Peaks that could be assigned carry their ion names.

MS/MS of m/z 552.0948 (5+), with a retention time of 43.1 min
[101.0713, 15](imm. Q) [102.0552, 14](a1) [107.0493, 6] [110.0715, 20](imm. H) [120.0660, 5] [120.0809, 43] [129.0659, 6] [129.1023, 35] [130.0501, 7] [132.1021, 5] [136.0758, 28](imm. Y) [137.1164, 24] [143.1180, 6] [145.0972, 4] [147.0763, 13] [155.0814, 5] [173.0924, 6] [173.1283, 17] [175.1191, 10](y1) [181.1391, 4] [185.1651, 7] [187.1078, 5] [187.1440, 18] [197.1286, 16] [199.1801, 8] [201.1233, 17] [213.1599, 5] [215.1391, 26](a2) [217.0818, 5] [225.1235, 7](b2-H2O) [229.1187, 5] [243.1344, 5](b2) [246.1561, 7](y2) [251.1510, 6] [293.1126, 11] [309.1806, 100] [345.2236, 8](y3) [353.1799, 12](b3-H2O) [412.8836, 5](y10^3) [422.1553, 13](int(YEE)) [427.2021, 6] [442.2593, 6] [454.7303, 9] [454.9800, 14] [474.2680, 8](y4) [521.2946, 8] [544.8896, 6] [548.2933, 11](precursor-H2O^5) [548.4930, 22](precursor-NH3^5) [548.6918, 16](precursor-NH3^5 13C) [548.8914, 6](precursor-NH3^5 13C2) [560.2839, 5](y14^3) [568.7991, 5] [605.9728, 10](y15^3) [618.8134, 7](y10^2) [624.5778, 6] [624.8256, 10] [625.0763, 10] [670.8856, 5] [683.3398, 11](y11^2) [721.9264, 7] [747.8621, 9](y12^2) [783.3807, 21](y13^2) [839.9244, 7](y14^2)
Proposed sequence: EIQLKEAKHIAEEADRKYEEVAR as its M+1 isotope
ID confidence: fairly confident, 90%
Runners-up: none found
Elemental formula: C119H195N35O40
Theoretical neutral mass: 2754.4301 Da
Cleavages seen: 11 of 22
Protein match: Tropomyosin alpha-3 chain (TPM3, P06753)
Location: 146-168

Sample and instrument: The biological material was derived from Homo sapiens. Conditions of this sample: strain: MCF-7; material: cell lysate; method: SILAC, Q Exactive; silac pair: MCF-7 vs MCF-7 control. Peptides were fragmented with HCD.